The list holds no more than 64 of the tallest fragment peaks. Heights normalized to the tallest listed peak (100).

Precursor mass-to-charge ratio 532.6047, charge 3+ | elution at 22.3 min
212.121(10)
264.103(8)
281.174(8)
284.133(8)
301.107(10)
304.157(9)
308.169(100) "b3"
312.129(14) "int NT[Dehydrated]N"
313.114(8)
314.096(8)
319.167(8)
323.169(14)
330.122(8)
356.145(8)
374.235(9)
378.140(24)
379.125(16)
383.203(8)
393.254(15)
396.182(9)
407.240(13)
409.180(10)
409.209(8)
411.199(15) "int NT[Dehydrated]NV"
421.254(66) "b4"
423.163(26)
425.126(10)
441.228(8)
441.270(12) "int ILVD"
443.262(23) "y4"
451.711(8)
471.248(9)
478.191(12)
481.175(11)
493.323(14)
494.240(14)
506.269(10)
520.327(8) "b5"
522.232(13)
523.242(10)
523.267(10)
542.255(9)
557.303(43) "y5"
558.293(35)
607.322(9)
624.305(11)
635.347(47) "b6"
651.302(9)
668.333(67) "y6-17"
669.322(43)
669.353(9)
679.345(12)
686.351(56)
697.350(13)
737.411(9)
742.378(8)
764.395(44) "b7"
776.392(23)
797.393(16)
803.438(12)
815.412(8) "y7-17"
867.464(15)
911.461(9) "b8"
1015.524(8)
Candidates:
* GHILVDEFQNT[Dehydrated]NVK | 70%
* another sequence or form | 30%
Neutral mass: 1594.792 Da

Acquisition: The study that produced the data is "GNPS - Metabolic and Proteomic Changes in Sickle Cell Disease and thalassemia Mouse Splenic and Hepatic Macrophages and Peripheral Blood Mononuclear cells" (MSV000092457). Sample organism: Mus musculus. Recorded for this sample: material: spleen macrophages; health: beta-thalassemia; genotype: Hbbth3/+ (heterozygous beta1/beta2 globin deletion). The protein sample was treated with trypsin for digestion. The data come from timsTOF Pro 2.